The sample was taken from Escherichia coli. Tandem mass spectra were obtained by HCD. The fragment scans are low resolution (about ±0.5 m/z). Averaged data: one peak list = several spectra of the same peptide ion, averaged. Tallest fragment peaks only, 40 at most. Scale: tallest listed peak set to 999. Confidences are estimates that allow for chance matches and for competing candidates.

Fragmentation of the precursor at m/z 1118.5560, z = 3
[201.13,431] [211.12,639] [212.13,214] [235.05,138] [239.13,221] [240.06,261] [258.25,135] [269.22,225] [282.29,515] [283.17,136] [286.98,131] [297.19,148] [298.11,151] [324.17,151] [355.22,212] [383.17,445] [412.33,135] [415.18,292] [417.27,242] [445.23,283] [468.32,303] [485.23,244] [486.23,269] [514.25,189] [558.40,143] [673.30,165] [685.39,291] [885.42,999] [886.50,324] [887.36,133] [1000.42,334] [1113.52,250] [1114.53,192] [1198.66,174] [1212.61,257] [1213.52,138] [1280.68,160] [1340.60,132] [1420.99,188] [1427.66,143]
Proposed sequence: EVN[Deamidated]GLPLAYLDSAASAQKPSQVIDAEAEFYR
Estimated probability: 90%
PTMs: deamidation on N3
Elemental formula: C149H229N37O51
Bonds covered: 10 of 30
Organism: Escherichia coli
Peak labels:
- y7, 885.42
- b2-18, 211.12
- b4-18, 383.17
- a2, 201.13
- y8, 1000.42
- y7+i, 886.50
- y3-17, 468.32
- y5, 685.39
- a5, 486.23
- y10, 1212.61
- y9, 1113.52
- y3, 485.23
- y9+i, 1114.53
- b5, 514.25
- y26(2+), 1420.99
- y22(2+), 1198.66
- y12, 1427.66
- y10+i, 1213.52
- y11, 1340.60